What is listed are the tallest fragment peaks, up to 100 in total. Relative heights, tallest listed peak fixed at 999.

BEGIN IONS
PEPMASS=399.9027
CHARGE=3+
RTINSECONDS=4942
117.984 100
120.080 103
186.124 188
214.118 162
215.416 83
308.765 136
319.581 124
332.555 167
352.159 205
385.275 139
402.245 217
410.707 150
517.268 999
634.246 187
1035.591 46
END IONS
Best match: NVLQIIDNLR, highly likely, 90%
Mods: none
Calculated monoisotopic mass: 1196.6877 Da
Cleavages seen: 3 of 9
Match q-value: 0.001
Protein: LP24076p (nis, Q9VQ22)
Species: Drosophila melanogaster
Identified fragments:
186.124	a2
214.118	b2
402.245	y3
517.268	y4

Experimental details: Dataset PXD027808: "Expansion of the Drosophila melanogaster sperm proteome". The biological material was derived from Drosophila melanogaster. Sample details: strain: w1118; material: sperm from seminal vesicles; time: 7 days old; medium: cornmeal medium. The peptides come from proteins digested with trypsin. Instrument used: Q Exactive.